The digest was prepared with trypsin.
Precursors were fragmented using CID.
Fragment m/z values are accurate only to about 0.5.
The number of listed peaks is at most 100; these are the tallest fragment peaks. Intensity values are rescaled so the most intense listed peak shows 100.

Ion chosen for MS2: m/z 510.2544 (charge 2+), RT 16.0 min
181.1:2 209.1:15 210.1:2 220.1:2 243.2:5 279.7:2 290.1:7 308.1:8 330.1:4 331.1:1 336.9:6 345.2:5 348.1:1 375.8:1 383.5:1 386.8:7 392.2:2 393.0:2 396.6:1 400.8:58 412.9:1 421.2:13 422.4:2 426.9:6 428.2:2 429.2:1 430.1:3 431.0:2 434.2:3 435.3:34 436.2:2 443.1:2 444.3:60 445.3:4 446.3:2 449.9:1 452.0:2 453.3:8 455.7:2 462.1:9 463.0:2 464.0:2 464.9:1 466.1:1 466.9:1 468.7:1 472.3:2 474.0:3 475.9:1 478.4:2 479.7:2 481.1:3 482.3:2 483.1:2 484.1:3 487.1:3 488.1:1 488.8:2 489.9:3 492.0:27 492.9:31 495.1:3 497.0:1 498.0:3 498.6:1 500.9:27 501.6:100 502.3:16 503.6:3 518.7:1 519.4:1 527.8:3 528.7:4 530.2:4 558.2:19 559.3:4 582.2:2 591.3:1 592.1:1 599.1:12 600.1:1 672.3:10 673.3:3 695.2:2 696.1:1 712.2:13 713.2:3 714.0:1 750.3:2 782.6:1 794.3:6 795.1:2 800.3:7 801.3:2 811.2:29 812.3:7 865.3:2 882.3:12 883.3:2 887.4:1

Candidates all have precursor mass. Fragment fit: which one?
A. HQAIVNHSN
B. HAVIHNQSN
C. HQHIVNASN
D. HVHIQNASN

HAVIHNQSN, choice B. Matches among the b and y ions: 8 for A, 18 for B, 7 for C and 9 for D.

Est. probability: 99%
Labelled peaks: {"p-18^2": 501.6, "b(8)^2": 444.3, "b(7)^2": 400.8, "b(8)-18^2": 435.3, "y(7)": 811.2, "b(5)": 558.2, "b(2)": 209.1, "y(6)": 712.2, "b(4)": 421.2, "y(8)": 882.3, "y(5)": 599.1, "b(6)": 672.3, "y(4)": 462.1, "b(3)": 308.1, "b(7)": 800.3, "b(3)-18": 290.1, "y(7) M+1": 812.3, "y(7)-17": 794.3, "b(5) M+1": 559.3, "y(3)-18": 330.1, "y(6) M+1": 713.2, "b(6) M+1": 673.3, "y(8) M+1": 883.3, "y(8)-17": 865.3, "b(7) M+1": 801.3, "a(2)": 181.1, "y(4) M+1": 463.0, "y(7)-17 M+1": 795.1, "b(4) M+1": 422.4, "y(5) M+1": 600.1}